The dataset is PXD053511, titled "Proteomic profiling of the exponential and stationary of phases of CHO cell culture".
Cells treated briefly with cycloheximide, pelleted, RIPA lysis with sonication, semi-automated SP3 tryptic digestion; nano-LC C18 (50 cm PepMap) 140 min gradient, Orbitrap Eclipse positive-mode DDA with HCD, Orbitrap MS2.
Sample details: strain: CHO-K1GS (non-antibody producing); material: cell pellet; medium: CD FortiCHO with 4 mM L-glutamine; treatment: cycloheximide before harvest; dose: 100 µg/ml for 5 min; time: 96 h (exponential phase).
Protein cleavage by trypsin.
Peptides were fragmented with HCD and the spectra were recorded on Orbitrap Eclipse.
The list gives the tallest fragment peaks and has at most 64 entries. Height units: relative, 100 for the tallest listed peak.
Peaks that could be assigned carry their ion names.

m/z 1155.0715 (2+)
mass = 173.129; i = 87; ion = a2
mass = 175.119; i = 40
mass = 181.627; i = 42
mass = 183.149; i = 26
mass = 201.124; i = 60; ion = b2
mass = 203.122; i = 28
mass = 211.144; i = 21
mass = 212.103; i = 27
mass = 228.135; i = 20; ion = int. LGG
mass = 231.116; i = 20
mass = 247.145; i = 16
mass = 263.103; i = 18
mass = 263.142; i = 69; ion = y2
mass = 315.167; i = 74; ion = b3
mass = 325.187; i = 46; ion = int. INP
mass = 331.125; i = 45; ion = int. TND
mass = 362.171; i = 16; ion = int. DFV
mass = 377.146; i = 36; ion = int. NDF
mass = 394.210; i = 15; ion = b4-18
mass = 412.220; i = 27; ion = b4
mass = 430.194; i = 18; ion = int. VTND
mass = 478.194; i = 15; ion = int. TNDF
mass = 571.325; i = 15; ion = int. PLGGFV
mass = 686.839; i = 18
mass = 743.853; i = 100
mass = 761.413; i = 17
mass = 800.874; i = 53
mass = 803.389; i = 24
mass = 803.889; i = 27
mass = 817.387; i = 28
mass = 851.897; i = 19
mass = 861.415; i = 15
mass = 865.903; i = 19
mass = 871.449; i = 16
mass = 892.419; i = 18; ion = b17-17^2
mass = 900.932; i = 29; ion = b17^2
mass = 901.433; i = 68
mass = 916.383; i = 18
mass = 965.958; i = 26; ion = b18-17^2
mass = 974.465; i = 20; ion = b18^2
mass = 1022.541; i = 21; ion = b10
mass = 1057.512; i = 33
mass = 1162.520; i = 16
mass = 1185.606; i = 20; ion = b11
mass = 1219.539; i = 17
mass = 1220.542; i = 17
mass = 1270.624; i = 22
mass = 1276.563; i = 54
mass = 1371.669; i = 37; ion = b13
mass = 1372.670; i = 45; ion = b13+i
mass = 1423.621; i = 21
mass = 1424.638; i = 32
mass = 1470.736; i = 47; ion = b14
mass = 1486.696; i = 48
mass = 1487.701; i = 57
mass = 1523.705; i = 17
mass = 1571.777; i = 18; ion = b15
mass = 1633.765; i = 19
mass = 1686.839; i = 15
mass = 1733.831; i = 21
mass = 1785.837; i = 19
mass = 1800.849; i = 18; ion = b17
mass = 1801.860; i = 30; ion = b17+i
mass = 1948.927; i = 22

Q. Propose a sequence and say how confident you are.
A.
- SINPLGGFVHYGEVTNDFVML (confidence 0.99)

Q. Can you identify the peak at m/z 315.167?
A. The identity of the m/z 315.167 peak is b3: the first 3 residues (SIN), charge 1+.

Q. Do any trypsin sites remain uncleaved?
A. There are none.